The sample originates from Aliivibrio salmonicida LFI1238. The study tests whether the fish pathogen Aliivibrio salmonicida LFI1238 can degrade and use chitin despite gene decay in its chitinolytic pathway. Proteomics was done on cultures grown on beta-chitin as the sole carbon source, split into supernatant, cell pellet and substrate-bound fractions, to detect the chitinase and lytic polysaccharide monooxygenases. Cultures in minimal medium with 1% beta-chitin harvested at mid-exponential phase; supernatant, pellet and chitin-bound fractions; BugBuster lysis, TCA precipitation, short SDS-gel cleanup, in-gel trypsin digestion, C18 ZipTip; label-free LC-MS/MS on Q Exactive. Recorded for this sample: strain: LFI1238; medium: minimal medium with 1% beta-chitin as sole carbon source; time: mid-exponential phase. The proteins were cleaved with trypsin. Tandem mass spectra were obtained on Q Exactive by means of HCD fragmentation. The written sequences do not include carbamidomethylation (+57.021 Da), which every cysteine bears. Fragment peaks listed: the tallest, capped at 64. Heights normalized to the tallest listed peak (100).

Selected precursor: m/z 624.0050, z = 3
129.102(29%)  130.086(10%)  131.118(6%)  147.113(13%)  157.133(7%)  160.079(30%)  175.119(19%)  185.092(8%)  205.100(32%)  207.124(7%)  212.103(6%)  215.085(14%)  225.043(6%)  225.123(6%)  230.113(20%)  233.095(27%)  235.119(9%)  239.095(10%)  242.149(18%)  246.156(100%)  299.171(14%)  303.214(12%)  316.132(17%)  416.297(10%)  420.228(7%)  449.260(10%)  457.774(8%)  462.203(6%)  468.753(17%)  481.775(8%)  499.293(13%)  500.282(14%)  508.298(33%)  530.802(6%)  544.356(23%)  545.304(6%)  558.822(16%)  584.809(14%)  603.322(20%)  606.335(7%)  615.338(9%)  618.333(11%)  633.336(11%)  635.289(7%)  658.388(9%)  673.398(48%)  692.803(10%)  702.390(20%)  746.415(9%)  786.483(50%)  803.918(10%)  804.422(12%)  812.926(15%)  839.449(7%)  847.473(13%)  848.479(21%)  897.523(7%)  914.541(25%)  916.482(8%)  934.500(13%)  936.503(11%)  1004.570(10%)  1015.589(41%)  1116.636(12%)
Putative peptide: ERFTVLTSPHVNKDAR
Reliability: 99%
PTMs: none
Chemical formula: C81H132N26O25
Calculated mass: 1868.9857 Da
Error: +4.0 ppm
Intensity explained: 31%
Source protein: Small ribosomal subunit protein uS10 (rpsJ, B6EPS4)
Position in protein: 47-62
Taxon: Aliivibrio salmonicida
Marked peaks:
* 175.119 = y1
* 246.156 = y2
* 420.228 = y7^2+
* 468.753 = y8^2+
* 584.809 = b10^2+
* 603.322 = y5
* 618.333 = p-NH3^3+
* 633.336 = b5
* 702.390 = y6
* 746.415 = b6
* 803.918 = b14-H2O^2+
* 804.422 = b14-H2O^2+ M+1
* 812.926 = b14^2+
* 839.449 = y7
* 847.473 = b7
* 916.482 = b8-H2O
* 934.500 = b8
* 936.503 = y8